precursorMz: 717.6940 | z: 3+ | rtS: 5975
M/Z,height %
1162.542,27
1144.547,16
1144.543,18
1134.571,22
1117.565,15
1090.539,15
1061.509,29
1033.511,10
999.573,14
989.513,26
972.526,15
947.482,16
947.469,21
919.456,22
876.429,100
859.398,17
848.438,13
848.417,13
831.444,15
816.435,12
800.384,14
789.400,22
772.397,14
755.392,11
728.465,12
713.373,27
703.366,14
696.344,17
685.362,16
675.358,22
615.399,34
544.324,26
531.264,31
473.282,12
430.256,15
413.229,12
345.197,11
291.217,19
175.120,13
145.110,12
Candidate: [iTRAQ4plex]-ERPGEYANTISNMANALR (confidence 0.99)
Formula: C87[13C]3H147N28[15N]O30S; Protein: Tetratricopeptide repeat protein (DN052_04110, A0A2W1K6C2); Location: 248-265; Measured neutral mass: 2150.060 Da
Peak labels: 175.12 [y1 +R], 473.28 [y4 +NAL], 544.32 [y5 +A], 675.36 [y6 +M], 789.40 [y7 +N], 989.51 [y9 +IS], 430.26 [b2 +[iTRAQ4plex]-ER], 713.37 [b5 +PGE], 876.43 [b6 +Y], 947.47 [b7 +A], 1061.51 [b8 +N], 531.26 [b8²⁺], 1162.54 [b9 +T], 413.23 [b2-NH3], 696.34 [b5-NH3], 859.40 [b6-NH3], 1144.55 [b9-H2O], 848.44 [a6], 1033.51 [a8], 1134.57 [a9], 145.11 [whole tag]

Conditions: The sample derives from Acidithiobacillus ferrooxidans ATCC 53993. The study asks how the biomining acidophile Acidithiobacillus ferrooxidans ATCC 53993 copes with high cadmium concentrations. Cells grown without cadmium, cells adapted to 100 mM CdSO4 and cells given a 60 min shock in 75 mM CdSO4 were compared by iTRAQ 4-plex quantitative proteomics. The three labelled samples were pooled into one mix, which was injected three times as technical replicates. The sample: strain: ATCC 53993; material: cells; itraq mix: control (114), adapted to 100 mM CdSO4 (115), 60 min shock in 75 mM CdSO4 (116). Protease used: trypsin. The instrument in this experiment was TripleTOF 5600.